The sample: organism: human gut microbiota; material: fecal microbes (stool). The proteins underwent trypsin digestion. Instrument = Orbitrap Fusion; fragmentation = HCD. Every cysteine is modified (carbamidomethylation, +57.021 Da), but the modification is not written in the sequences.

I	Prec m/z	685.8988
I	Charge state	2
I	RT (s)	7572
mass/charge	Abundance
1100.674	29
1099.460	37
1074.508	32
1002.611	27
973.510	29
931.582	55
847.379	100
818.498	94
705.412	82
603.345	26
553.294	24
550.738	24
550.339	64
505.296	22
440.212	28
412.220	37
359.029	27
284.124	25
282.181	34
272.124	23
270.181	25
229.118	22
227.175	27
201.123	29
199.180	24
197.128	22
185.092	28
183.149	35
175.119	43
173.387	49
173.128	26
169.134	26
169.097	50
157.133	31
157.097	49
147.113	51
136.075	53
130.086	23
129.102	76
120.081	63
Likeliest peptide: VGDPALLSLSVATK
Probability: 99%
Mods: none
Theoretical neutral mass: 1369.7817 Da
Intensity explained: 46%
Backbone bonds with an ion: 8 of 13
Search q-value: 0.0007
Measured neutral mass: 1369.783 Da
Fragment matches: 147.113 y1, 505.296 y5, 705.412 y7, 818.498 y8, 931.582 y9, 1002.611 y10, 550.339 y11^2, 157.097 b2, 272.124 b3, 440.212 b5, 553.294 b6, 130.086 y1-17, 129.102 a2, 412.220 a5, 282.181 PAL internal, 284.124 DPA internal